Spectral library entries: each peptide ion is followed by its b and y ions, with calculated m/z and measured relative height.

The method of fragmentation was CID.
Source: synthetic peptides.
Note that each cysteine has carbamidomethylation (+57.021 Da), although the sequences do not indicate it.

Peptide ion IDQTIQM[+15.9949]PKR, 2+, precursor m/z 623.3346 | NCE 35
175.119 : 12 (y1)
229.118 : 40 (b2)
303.214 : 12 (y2)
338.184 : 14 (y5^2)
357.177 : 79 (b3)
394.726 : 15 (y6^2)
400.267 : 464 (y3)
445.250 : 44 (y7^2)
458.225 : 177 (b4)
509.279 : 1000 (y8^2)
536.279 : 32 (b9^2)
547.302 : 312 (y4)
566.793 : 410 (y9^2)
571.309 : 146 (b5)
675.361 : 660 (y5)
699.367 : 52 (b6)
788.445 : 299 (y6)
846.403 : 109 (b7)
889.492 : 313 (y7)
943.455 : 4 (b8)
1017.551 : 46 (y8)
1071.550 : 74 (b9)
1132.578 : 35 (y9)

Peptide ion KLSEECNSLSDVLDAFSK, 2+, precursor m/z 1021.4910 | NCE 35
329.218 : 31 (b3)
381.213 : 161 (y3)
452.250 : 398 (y4)
458.261 : 46 (b4)
491.248 : 35 (y9^2)
531.250 : 38 (b9^2)
567.277 : 243 (y5)
587.304 : 81 (b5)
591.306 : 53 (y11^2)
632.280 : 68 (b11^2)
648.328 : 55 (y12^2)
680.361 : 295 (y6)
728.343 : 122 (y13^2)
738.356 : 109 (b13^2)
747.334 : 116 (b6)
779.430 : 481 (y7)
831.388 : 93 (b15^2)
857.385 : 164 (y15^2)
861.377 : 188 (b7)
894.457 : 282 (y8)
900.901 : 137 (y16^2)
904.922 : 189 (b16^2)
948.409 : 355 (b8)
948.438 : 355 (b17^2)
957.443 : 431 (y17^2)
981.489 : 1000 (y9)
1061.493 : 308 (b9)
1094.573 : 167 (y10)
1148.525 : 126 (b10)
1181.605 : 287 (y11)
1263.552 : 430 (b11)
1295.648 : 213 (y12)
1362.621 : 321 (b12)
1455.678 : 230 (y13)
1475.705 : 261 (b13)
1584.721 : 121 (y14)
1590.732 : 372 (b14)
1661.769 : 155 (b15)
1713.764 : 23 (y15)
1800.796 : 168 (y16)
1808.837 : 211 (b16)
1895.869 : 28 (b17)

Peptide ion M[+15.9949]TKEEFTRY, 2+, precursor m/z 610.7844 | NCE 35
182.081 : 13 (y1)
249.090 : 107 (b2)
253.618 : 3 (b4^2)
293.653 : 20 (y4^2)
338.182 : 111 (y2)
377.185 : 47 (b3)
422.695 : 31 (y6^2)
439.230 : 205 (y3)
442.197 : 116 (b7^2)
486.743 : 580 (y7^2)
506.228 : 157 (b4)
520.247 : 647 (b8^2)
537.267 : 182 (y8^2)
586.298 : 458 (y4)
635.271 : 83 (b5)
715.341 : 587 (y5)
782.339 : 33 (b6)
844.384 : 1000 (y6)
883.387 : 21 (b7)
972.479 : 335 (y7)
1039.488 : 3 (b8)
1073.526 : 47 (y8)

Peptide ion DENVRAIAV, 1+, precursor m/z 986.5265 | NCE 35
359.120 : 23 (b3)
373.245 : 1 (y4)
458.188 : 24 (b4)
529.346 : 27 (y5)
614.289 : 129 (b5)
628.414 : 33 (y6)
685.326 : 42 (b6)
742.457 : 280 (y7)
798.410 : 51 (b7)
869.448 : 105 (b8)
871.500 : 1000 (y8)

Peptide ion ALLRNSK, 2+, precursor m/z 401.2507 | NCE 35
147.113 : 127 (y1)
185.128 : 303 (b2)
234.145 : 63 (y2)
298.213 : 34 (b3)
309.190 : 374 (y5^2)
328.198 : 37 (b6^2)
348.188 : 112 (y3)
365.732 : 531 (y6^2)
454.314 : 86 (b4)
504.289 : 280 (y4)
568.357 : 128 (b5)
617.373 : 1000 (y5)
655.389 : 426 (b6)
730.457 : 10 (y6)

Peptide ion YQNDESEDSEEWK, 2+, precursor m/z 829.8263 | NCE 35
292.129 : 174 (b2)
333.192 : 111 (y2)
397.172 : 1 (y6^2)
406.172 : 38 (b3)
462.235 : 78 (y3)
505.209 : 18 (y8^2)
521.199 : 132 (b4)
591.277 : 78 (y4)
627.244 : 11 (y10^2)
650.242 : 88 (b5)
678.309 : 201 (y5)
684.265 : 35 (y11^2)
737.274 : 58 (b6)
748.295 : 100 (y12^2)
793.336 : 317 (y6)
866.316 : 41 (b7)
922.379 : 200 (y7)
981.343 : 117 (b8)
1009.411 : 541 (y8)
1068.375 : 20 (b9)
1138.453 : 263 (y9)
1197.418 : 65 (b10)
1253.480 : 227 (y10)
1326.460 : 132 (b11)
1367.523 : 1000 (y11)
1495.582 : 28 (y12)
1512.540 : 75 (b12)

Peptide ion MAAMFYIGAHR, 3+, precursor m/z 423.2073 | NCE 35
156.593 : 6 (y2^2)
175.119 : 106 (y1)
192.111 : 2 (y3^2)
203.085 : 101 (b2)
220.622 : 21 (y4^2)
274.122 : 33 (b3)
277.164 : 42 (y5^2)
312.178 : 20 (y2)
358.696 : 20 (y6^2)
383.215 : 21 (y3)
405.162 : 22 (b4)
432.230 : 46 (y7^2)
440.236 : 198 (y4)
497.750 : 111 (y8^2)
533.269 : 624 (y9^2)
547.252 : 3 (b10^2)
552.231 : 23 (b5)
553.320 : 38 (y5)
568.787 : 1000 (y10^2)
715.294 : 96 (b6)
716.384 : 46 (y6)
828.378 : 3 (b7)
863.452 : 10 (y7)
885.400 : 4 (b8)
956.437 : 1 (b9)
994.493 : 1 (y8)

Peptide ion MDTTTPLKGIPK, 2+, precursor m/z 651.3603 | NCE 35
244.166 : 337 (y2)
247.075 : 46 (b2)
328.229 : 6 (y6^2)
348.122 : 51 (b3)
357.250 : 35 (y3)
376.755 : 26 (y7^2)
414.271 : 84 (y4)
427.279 : 49 (y8^2)
444.728 : 20 (b8^2)
449.170 : 18 (b4)
473.239 : 6 (b9^2)
477.803 : 45 (y9^2)
528.327 : 556 (y10^2)
542.366 : 46 (y5)
550.218 : 47 (b5)
585.840 : 109 (y11^2)
655.450 : 13 (y6)
752.503 : 725 (y7)
760.355 : 22 (b7)
853.551 : 220 (y8)
888.450 : 23 (b8)
945.471 : 57 (b9)
954.598 : 123 (y9)
1055.646 : 85 (y10)
1058.555 : 1000 (b10)
1155.608 : 43 (b11)
1170.673 : 25 (y11)